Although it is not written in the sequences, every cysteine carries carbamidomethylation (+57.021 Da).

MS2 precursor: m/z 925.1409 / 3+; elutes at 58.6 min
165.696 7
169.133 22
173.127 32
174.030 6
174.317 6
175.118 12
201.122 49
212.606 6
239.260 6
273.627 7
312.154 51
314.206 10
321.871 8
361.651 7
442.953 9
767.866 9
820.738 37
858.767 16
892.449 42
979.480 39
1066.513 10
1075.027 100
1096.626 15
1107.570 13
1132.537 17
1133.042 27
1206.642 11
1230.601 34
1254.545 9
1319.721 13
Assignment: TVIPVDPSGDGGLMDIVKSPTYIQDR
Conf.: 90%
Mods: none
Elemental formula: C121H197N31O41S
Theoretical neutral mass: 2772.4004 Da
Precursor error: +0.2 ppm
Cleavages seen: 10 of 25
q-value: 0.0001
Precursor neutral mass: 2772.401 Da
Residues the ladder does not order: T1-V2, P4-V5, P7-D15, P20-D25
Marked peaks:
175.12 y_1
892.45 y_7
979.48 y_8
1107.57 y_9
1206.64 y_10
1319.72 y_11
1075.03 y_20^2
1132.54 y_21^2
1230.60 y_23^2
820.74 y_23^3
201.12 b_2
314.21 b_3
1066.51 y_20-NH3^2
173.13 a_2
312.15 internal PVD
1133.04 y_21^2 M+1

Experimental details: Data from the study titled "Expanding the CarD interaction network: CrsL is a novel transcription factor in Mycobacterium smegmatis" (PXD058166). The biological material was derived from Mycolicibacterium smegmatis. The sample was digested using trypsin. Acquisition details: instrument Orbitrap Fusion Lumos, fragmentation HCD.